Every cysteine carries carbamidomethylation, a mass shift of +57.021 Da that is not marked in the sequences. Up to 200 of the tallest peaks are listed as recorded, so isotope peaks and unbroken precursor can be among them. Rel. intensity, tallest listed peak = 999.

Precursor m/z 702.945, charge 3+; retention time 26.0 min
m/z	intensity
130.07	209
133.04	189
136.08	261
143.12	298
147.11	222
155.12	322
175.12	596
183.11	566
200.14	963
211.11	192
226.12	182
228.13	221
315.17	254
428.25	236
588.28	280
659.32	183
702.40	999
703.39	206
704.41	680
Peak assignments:
200.14,a2
588.28,y5
315.17,y3
428.25,y4
147.11,y1
228.13,b2
211.11,b2-17
133.04,imm(C(cam))
659.32,y6
Proposed sequence: NLDECCHSEDSTACLN(-17.03)AK
Reliability: 40%
Alternative assignments: n/a
Precursor neutral mass: 2105.813 Da

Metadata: Taxon: Equus caballus. Synovial fluid treated with hyaluronidase, low-abundance proteins enriched with ProteoMiner beads, on-bead trypsin digestion with RapiGest; nano-LC C18 2 h gradient, Q Exactive HF positive DDA top12 HCD; Progenesis QI label-free quantification. Sample conditions: material: synovial fluid; health: healthy; collection: post mortem, abattoir; extract: ProteoMiner low-abundance protein enrichment, on-bead tryptic digest. Protease for the digest: trypsin.